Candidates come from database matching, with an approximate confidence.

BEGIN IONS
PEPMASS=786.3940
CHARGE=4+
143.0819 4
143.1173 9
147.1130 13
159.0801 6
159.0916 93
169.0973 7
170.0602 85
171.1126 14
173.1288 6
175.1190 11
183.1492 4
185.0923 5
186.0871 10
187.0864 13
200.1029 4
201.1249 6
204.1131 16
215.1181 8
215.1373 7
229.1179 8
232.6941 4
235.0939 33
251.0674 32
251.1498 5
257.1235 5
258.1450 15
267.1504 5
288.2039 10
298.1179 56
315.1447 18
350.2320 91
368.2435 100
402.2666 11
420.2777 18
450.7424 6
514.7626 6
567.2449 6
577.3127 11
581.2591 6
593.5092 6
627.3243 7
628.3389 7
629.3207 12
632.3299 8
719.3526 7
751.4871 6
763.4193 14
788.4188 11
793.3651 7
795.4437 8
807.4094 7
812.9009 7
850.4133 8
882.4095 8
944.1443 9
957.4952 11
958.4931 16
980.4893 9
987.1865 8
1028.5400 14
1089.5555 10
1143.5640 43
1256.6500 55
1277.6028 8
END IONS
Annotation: {"147.1130": "y1", "577.3127": "y5", "763.4193": "y7", "450.7424": "y8^2", "957.4952": "y9", "1028.5400": "y10", "1143.5640": "y11", "1256.6500": "y12", "315.1447": "b2", "258.1450": "y2-18", "298.1179": "b2-17", "257.1235": "internal GQA", "159.0916": "immonium W"}
Rank 1: WQGQYEGLRGQDLGQAVLDAGHSVSTLEK
Confidence: 90%
Mass error: -0.3 ppm | Cleavages seen: 9 of 28 | Protein match: Laminin subunit alpha-5 (LAMA5, O15230) | Protein positions: 2660-2688 | Protein's organism: Homo sapiens | Precursor neutral mass: 3141.547 Da

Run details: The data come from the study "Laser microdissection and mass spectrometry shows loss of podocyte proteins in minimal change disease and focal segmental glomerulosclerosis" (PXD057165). Sample origin: Homo sapiens. Recorded for this sample: material: kidney glomeruli (laser-microdissected, FFPE biopsy); clinical group: membranous nephropathy. Proteins were cut into peptides with trypsin. The instrument used was Q Exactive.